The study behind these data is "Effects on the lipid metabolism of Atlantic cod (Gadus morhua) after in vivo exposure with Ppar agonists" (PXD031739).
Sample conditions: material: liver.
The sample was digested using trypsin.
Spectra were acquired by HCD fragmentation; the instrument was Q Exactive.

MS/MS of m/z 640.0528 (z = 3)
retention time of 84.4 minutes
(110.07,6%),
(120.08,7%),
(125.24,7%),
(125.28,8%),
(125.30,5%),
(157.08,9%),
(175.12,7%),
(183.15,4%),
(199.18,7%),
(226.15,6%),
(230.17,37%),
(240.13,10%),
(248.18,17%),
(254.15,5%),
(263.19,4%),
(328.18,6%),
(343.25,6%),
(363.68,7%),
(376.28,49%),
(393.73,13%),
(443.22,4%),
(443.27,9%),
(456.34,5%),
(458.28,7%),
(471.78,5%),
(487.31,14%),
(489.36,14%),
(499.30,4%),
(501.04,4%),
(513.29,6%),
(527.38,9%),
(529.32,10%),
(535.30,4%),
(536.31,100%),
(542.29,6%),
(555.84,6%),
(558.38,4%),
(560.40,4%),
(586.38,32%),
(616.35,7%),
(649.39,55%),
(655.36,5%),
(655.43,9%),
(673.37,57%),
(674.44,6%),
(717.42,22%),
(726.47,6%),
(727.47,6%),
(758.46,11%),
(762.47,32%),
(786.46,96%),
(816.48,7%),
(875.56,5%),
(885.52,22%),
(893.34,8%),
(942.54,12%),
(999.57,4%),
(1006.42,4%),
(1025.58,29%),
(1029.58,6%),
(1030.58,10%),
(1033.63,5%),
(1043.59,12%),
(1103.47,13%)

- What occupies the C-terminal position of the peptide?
  That is lysine (K).

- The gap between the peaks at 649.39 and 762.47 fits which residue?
  Peak-to-peak difference 113.08; matches leucine or isoleucine (L/I), residue mass 113.08.

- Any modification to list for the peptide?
  Yes. Modification entry: a TMT 6/10/11-plex tag on the N-terminus, carbamidomethylation on C13 and a TMT 6/10/11-plex tag on K14.

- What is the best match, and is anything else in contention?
  - [+229.1629]-DLASGLVGTLLIC[+57.0215]K[+229.1629] [98%]

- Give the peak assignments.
    230.17 intact tag
  376.28 y1
  458.28 b2
  529.32 b3
  536.31 y2
  616.35 b4
  649.39 y3
  655.36 b5-H2O
  673.37 b5
  758.46 a6
  762.47 y4
  786.46 b6
  875.56 y5
  885.52 b7
  942.54 b8
  1025.58 b9-H2O
  1033.63 y7
  1043.59 b9
Probable co-eluting peptide: [+229.1629]-ILAQATSDLVNAIK[+229.1629] (3+, m/z 639.06): b2 456.34, y2 489.36, b3 527.38, y3 560.40, b4 655.43, y4 674.44, b5 726.47, b8 1029.58